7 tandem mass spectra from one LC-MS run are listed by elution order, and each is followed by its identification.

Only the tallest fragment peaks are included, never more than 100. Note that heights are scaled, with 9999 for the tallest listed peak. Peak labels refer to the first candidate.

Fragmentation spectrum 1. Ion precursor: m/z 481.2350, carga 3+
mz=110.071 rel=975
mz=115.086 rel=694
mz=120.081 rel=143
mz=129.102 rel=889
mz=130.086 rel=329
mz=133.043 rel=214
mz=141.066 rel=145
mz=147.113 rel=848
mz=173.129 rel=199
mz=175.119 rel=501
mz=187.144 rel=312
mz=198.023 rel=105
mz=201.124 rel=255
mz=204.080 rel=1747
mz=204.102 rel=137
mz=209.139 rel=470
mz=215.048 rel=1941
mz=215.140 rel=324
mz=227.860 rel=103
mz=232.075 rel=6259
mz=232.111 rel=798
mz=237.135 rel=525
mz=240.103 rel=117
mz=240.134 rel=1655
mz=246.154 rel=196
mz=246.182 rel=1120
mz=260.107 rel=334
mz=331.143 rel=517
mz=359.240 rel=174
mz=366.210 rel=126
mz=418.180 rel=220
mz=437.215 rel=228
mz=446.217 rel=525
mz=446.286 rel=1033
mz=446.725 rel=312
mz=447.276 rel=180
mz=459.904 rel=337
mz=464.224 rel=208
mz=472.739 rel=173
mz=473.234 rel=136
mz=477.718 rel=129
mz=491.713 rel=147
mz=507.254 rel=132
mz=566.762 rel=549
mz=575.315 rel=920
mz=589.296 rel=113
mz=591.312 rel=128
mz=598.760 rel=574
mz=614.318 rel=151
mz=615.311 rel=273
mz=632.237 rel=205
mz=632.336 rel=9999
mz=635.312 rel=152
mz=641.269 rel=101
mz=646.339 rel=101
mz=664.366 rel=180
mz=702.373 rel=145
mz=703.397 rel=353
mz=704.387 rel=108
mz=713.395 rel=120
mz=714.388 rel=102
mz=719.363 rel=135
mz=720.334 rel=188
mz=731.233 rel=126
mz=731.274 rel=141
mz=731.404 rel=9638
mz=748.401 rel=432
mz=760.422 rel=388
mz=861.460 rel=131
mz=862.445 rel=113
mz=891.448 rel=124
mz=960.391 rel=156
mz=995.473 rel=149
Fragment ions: y1 +K (147.113), y2 +V (246.182), y6 (664.366), b2 +HV (237.135), b4 +EA (437.215), b6 +GM(+15.99) (641.269), b8++ +HG (418.180), b9++ +F (491.713), b11++ +VD (598.760), y1-H2O (129.102), y1-NH3 (130.086), a2 (209.139), precursor-CH4SO+++ (459.904), H immonium (110.071), F immonium (120.081)
Ranked matches:
- HVEAGM(+15.99)HGFVDVK - 0.90
Monoisotopic mass: 1440.6820 Da; Intensity explained: 14%; Neutral mass: 1440.683 Da

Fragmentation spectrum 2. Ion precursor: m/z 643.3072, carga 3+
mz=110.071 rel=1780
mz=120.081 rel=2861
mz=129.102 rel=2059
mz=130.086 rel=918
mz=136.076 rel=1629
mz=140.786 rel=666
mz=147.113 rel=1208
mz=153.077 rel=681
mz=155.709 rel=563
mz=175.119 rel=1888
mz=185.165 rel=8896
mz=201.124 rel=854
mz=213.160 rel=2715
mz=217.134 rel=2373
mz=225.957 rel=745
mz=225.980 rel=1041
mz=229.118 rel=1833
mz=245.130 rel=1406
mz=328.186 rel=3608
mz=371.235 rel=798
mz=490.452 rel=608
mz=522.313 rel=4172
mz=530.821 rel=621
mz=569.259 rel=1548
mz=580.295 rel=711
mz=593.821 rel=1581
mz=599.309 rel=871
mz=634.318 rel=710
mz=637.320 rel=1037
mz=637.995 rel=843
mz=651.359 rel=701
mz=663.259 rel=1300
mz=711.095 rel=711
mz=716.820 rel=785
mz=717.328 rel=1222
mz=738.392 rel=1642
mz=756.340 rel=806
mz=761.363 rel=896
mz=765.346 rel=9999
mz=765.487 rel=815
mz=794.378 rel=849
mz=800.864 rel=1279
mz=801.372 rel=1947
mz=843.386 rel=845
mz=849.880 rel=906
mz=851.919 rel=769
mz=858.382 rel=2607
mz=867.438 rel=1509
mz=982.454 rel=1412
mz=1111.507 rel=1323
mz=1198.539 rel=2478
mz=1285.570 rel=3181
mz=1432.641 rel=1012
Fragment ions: y1 +R (175.119), y4 +PLH (522.313), y5 +E (651.359), y6 +S (738.392), y7 +E (867.438), y8 +D (982.454), y9 +E (1111.507), y10 +S (1198.539), y11 +S (1285.570), y12 +F (1432.641), y12++ (716.820), y13++ +P (765.346), y14++ +A (800.864), y15++ +D (858.382), b2 +VI (213.160), b3 +D (328.186), y13-H2O++ (756.340), y15-NH3++ (849.880), a2 (185.165), int. ID-CO (201.124), int. PF-CO (217.134), int. ID (229.118), int. PF (245.130), int. PFSSED (663.259), H immonium (110.071), F immonium (120.081), y12++ M+1 (717.328), y14++ M+1 (801.372)
Ranked matches:
- VIDAPFSSEDESEPLHR - 0.99
Monoisotopic mass: 1926.8959 Da; Intensity explained: 74%; Neutral mass: 1926.900 Da

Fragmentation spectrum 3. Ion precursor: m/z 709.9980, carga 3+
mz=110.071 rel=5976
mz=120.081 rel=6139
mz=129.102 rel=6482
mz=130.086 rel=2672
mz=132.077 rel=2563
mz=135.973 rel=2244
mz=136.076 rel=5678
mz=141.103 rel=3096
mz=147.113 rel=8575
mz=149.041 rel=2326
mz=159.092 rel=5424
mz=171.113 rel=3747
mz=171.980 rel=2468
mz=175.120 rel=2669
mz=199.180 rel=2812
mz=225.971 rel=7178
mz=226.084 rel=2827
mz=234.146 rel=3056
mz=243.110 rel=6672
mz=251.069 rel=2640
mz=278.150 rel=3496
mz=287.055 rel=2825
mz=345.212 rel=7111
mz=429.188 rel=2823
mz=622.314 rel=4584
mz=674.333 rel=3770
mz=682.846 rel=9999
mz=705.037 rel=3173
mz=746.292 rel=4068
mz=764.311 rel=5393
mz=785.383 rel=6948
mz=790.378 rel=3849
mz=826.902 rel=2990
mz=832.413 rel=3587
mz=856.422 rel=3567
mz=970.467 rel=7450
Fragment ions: y1 +K (147.113), y3 +PT (345.212), y5 +YN (622.314), y6 +Y (785.383), y7 +A (856.422), y8 +N (970.467), y12++ (682.846), b2 +NQ (243.110), b3 +W (429.188), b6 +SM(+15.99)T (764.311), y1-H2O (129.102), y1-NH3 (130.086), y12-NH3++ (674.333), b2-NH3 (226.084), b6-H2O (746.292), Y immonium (136.076), W immonium (159.092)
Ranked matches:
- NQWSM(+15.99)TPPTVNAYYNPTK - 0.99
Monoisotopic mass: 2126.9731 Da; Intensity explained: 58%; Neutral mass: 2126.972 Da

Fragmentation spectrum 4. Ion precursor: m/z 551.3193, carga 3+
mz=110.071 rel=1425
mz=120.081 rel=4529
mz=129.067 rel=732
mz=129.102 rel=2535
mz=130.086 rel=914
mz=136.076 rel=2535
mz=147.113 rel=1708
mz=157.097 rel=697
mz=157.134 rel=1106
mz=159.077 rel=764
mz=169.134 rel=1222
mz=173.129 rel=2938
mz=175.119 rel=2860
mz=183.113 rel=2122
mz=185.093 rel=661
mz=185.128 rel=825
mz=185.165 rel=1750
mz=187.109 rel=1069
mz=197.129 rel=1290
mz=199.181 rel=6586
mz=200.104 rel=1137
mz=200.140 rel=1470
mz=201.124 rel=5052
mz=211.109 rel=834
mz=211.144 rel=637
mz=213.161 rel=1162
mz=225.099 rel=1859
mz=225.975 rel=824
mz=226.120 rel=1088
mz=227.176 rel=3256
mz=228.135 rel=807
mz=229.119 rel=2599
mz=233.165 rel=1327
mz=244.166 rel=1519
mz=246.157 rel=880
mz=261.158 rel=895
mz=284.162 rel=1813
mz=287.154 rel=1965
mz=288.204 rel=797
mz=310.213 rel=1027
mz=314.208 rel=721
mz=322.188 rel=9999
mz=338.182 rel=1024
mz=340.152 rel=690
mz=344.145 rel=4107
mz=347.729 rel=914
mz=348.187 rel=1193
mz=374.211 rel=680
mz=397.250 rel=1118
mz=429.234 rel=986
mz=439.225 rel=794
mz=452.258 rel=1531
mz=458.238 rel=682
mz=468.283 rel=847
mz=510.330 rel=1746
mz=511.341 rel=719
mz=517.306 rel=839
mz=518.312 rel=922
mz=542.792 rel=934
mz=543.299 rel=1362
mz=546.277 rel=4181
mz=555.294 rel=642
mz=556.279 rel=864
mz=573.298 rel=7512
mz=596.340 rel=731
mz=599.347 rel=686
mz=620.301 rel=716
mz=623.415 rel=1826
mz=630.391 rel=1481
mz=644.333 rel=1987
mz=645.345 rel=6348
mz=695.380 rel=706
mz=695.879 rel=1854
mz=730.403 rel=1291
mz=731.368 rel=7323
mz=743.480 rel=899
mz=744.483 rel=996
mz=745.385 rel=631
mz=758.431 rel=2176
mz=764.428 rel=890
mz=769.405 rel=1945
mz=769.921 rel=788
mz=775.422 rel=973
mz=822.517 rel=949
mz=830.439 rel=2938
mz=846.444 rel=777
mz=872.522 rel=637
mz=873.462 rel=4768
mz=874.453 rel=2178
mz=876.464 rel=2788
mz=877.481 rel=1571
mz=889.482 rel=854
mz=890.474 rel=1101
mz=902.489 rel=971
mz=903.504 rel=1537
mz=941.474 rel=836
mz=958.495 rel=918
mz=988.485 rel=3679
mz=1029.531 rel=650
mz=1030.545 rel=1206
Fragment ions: y1 +K (147.113), y2 +N (261.158), y3 +S (348.187), y5 +PQ (573.298), y5++ (287.154), y6 +A (644.333), y7 +S (731.368), y8 +V (830.439), y9 +Q (958.495), y10 +A (1029.531), b2 +LL (227.176), b3 +S (314.208), b5 +PV (510.330), b6 +I (623.415), b8 +AQ (822.517), y1-H2O (129.102), y1-NH3 (130.086), y4-H2O (458.238), y5-H2O (555.294), y5-NH3 (556.279), y9-NH3 (941.474), a2 (199.181), int. SPV (284.162), int. PVI (310.213)
Ranked matches:
- LLSPVIAQVSAPQSNK - 0.99
Monoisotopic mass: 1650.9305 Da; Intensity explained: 29%; Neutral mass: 1650.936 Da
Probable co-eluting peptide: LDDLVNWAR [z=2] - y1 (175.119), b2 (229.119), y2 (246.157), b3 (344.145), y4 (546.277), y5 (645.345), y6 (758.431), y7 (873.462), y8 (988.485)

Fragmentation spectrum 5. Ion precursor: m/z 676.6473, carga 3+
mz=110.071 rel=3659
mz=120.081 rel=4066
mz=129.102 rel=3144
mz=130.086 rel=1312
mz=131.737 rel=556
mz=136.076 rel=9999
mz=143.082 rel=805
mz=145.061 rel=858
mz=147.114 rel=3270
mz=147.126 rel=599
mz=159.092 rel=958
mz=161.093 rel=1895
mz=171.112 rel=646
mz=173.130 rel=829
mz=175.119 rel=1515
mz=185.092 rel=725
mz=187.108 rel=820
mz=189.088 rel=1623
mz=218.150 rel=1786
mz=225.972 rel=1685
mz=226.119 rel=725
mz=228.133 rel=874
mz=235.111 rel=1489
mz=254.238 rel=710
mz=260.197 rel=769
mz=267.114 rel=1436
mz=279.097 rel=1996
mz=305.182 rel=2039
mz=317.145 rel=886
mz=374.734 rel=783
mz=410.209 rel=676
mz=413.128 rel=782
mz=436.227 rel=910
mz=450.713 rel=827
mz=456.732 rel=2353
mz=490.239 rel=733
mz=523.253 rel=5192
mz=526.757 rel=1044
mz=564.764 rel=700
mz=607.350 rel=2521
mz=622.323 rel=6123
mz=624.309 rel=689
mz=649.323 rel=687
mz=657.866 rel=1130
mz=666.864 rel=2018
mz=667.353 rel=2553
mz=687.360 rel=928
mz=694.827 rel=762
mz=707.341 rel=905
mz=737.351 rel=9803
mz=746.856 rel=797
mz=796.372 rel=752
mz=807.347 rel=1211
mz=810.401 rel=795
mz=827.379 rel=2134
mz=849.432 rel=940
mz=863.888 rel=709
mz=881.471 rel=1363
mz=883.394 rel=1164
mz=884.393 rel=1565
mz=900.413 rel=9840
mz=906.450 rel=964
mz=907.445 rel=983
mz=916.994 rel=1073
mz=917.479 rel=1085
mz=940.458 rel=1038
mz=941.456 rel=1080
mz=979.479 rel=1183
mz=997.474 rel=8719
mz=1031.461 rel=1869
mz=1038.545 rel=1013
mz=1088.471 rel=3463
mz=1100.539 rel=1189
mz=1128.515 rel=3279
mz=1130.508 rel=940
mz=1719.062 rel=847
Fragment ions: y1 +K (147.114), y2 +A (218.150), y3 +S (305.182), y4 +M (436.227), y5 +S (523.253), y6 +V (622.323), y7 +D (737.351), y8 +Y (900.413), y8++ (450.713), y9 +M (1031.461), y10 +G (1088.471), y14++ (807.347), y15++ +L (863.888), b2 +TS (189.088), b6 (667.353), b7 +C(+57.02) (827.379), b8 +L (940.458), b9 +G (997.474), b10 +M (1128.515), b10++ (564.764), y1-H2O (129.102), y1-NH3 (130.086), y8-NH3 (883.394), b6-H2O (649.323), b9-H2O (979.479), b9-H2O++ (490.239), a2 (161.093), int. LG (171.112), int. VS (187.108), int. YD (279.097), int. HDC(+57.02) (413.128), H immonium (110.071), Y immonium (136.076), b8 M+1 (941.456)
Ranked matches:
- TSILHDC(+57.02)LGMYDVSMSAK - 0.99
Monoisotopic mass: 2026.9162 Da; Intensity explained: 67%; Neutral mass: 2026.920 Da

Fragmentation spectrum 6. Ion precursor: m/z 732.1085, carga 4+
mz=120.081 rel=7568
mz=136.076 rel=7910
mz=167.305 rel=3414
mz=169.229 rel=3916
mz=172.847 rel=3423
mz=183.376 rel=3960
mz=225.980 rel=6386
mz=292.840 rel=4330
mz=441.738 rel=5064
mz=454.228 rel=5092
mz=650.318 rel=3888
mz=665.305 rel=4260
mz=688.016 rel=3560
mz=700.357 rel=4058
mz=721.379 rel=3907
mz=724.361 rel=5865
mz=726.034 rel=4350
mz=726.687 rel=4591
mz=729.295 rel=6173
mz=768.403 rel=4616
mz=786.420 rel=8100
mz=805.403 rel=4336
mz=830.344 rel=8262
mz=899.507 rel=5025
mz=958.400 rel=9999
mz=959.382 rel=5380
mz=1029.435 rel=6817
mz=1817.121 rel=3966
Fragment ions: y5 (729.295), y6 +T (830.344), y7 +Q (958.400), y8 +A (1029.435), b7 (786.420), b8 +L (899.507), b7-H2O (768.403), Y immonium (136.076)
Ranked matches:
- ITLEVTELIQSQDLANQAQTYM(+15.99)EDR - 0.90
Monoisotopic mass: 2924.4073 Da; Intensity explained: 38%; Neutral mass: 2924.405 Da

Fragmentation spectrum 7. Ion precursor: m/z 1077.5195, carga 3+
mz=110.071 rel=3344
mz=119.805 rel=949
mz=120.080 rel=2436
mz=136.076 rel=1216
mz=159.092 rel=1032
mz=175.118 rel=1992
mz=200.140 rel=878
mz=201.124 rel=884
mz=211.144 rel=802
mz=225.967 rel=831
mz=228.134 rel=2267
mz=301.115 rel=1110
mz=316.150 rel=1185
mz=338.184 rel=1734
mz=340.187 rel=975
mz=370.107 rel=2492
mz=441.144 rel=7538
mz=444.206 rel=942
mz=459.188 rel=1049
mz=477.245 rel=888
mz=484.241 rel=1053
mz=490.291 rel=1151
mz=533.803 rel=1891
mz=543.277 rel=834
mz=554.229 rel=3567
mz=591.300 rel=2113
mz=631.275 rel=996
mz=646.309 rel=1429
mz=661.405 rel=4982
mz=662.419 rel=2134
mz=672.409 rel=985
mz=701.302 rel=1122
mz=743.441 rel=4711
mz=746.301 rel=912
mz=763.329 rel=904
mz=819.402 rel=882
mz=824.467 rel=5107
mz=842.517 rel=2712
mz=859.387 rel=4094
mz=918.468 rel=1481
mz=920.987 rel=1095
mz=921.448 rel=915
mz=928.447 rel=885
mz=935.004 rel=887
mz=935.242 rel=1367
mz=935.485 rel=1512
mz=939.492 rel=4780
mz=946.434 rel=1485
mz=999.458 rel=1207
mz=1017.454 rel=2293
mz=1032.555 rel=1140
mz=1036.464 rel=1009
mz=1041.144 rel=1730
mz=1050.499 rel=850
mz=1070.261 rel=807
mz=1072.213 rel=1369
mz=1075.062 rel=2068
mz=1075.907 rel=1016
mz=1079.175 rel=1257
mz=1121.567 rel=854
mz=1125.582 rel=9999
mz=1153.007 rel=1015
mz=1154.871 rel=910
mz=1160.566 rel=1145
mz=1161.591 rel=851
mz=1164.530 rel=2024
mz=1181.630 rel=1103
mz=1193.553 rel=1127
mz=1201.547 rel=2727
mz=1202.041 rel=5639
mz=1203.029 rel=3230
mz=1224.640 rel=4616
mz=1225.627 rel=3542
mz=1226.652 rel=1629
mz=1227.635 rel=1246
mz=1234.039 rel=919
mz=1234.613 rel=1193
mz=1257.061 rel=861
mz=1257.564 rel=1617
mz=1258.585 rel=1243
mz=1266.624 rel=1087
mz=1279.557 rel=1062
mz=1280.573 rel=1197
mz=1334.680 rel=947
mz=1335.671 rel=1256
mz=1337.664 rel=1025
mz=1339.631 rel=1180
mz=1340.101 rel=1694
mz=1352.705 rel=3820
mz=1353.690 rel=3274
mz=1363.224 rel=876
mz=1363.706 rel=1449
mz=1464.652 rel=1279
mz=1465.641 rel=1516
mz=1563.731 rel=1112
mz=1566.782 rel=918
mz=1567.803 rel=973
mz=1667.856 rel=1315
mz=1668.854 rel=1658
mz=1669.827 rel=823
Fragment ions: y1 +R (175.118), y2 +Y (338.184), y5 +PLL (661.405), y6 +Y (824.467), y7 +D (939.492), y8 +W (1125.582), y9 +V (1224.640), y10 +Q (1352.705), y12 +DV (1566.782), y13 +T (1667.856), b5 (484.241), b6 +M(+15.99) (631.275), b7 +D (746.301), b8 +I (859.387), b9 +S (946.434), b10 +A (1017.454), b11 +F (1164.530), b12 +D (1279.557), b14 +GQ (1464.652), y10-H2O (1334.680), y10-NH3 (1335.671), y21-NH3++ (1234.613), b10-H2O (999.458), int. DGQ (301.115), int. DIS (316.150), F immonium (120.080), Y immonium (136.076), W immonium (159.092), y13 M+1 (1668.854)
Ranked matches:
- TGEPVM(+15.99)DISAFDGQVTDVQVWDYPLLYR - 0.99
Monoisotopic mass: 3229.5278 Da; Intensity explained: 37%; Neutral mass: 3229.537 Da

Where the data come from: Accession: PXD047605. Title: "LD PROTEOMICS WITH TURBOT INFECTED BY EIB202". The analysed material came from Scophthalmus maximus. Sample conditions: material: liver lipid droplets; time: 48 hours post-injection; treatment: PBS injection (control). The enzyme used for digestion was trypsin. Acquisition details: instrument Q Exactive HF, fragmentation HCD.